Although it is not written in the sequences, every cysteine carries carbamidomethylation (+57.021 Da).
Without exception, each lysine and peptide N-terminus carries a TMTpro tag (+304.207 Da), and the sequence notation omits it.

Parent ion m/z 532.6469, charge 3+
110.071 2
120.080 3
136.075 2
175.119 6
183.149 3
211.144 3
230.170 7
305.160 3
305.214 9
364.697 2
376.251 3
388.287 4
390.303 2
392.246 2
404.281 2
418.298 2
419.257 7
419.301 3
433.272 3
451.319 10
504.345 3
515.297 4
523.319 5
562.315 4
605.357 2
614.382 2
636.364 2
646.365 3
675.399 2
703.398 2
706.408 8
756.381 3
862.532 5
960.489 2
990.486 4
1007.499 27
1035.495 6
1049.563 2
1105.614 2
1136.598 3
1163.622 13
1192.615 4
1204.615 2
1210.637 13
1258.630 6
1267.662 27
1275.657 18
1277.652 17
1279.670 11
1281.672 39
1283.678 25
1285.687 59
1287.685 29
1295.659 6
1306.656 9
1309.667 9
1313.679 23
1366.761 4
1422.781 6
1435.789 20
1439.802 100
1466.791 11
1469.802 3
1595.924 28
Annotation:
- 451.319: y1
- 614.382: y2
- 1105.614: y6
- 392.246: b1
- 605.357: b3
- 756.381: b4
- 1595.924: prec
- 136.075: Y immonium
- 305.214: cleaved tag
Matches: {"SVNELIYK and a sodium ion in place of a proton (+21.982 Da), position not fixed by the fragments": 0.40}
Precursor neutral mass: 1594.919 Da

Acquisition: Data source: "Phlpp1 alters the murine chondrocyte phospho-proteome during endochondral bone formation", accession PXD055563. The sample was prepared from Mus musculus. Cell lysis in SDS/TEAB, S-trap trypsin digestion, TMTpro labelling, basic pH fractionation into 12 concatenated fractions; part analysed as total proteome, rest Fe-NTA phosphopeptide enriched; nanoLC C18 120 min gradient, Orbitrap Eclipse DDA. Conditions of this sample: material: chondrocytes; extract: total protein (unenriched); fraction: 10. Protein cleavage by trypsin.